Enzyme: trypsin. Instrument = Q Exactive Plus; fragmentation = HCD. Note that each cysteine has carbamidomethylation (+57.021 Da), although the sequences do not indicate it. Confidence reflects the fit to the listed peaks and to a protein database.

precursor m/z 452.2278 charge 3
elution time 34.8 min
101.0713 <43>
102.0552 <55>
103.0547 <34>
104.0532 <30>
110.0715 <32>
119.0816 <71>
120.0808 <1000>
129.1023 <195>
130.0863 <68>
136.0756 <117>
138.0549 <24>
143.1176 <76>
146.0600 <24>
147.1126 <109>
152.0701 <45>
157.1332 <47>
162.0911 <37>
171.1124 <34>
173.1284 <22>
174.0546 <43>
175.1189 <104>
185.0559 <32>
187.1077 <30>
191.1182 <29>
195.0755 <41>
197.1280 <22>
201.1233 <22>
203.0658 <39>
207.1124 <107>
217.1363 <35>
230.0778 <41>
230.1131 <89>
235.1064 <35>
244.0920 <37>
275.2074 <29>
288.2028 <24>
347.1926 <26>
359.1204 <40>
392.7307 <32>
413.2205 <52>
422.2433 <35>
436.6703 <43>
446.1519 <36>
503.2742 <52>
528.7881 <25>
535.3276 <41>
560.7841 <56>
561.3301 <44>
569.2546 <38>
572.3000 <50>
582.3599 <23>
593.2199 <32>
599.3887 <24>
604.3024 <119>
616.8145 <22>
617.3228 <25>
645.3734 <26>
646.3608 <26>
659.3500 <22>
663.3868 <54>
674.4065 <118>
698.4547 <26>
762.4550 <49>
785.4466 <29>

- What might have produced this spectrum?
  FSDNEVQLM[Oxidation]KK
Estimated confidence: 0.99

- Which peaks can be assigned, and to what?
  - 101.0713: Imm-Q
- 102.0552: Imm-E
- 104.0532: Imm-M
- 120.0808: Imm-F
- 129.1023: y1-H2O
- 130.0863: y1-NH3
- 147.1126: y1
- 185.0559: internal-SD-H2O
- 203.0658: internal-SD
- 207.1124: a2
- 230.0778: internal-DN
- 235.1064: b2
- 244.0920: internal-NE
- 275.2074: y2
- 359.1204: internal-DNE
- 422.2433: y3
- 446.1519: internal-SDNE
- 503.2742: y8++
- 528.7881: y9-CH4SO++
- 535.3276: y4
- 560.7841: y9++
- 572.3000: y10-CH4SO++
- 593.2199: b5
- 599.3887: y5-CH4SO
- 604.3024: y10++
- 646.3608: y5-NH3
- 663.3868: y5
- 698.4547: y6-CH4SO
- 762.4550: y6

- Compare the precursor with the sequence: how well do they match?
  That is an error of +1.3 ppm, since the calculated m/z is 452.2272.

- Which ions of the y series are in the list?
  y1, y2, y3, y4, y5, y6, y8, y9 and y10.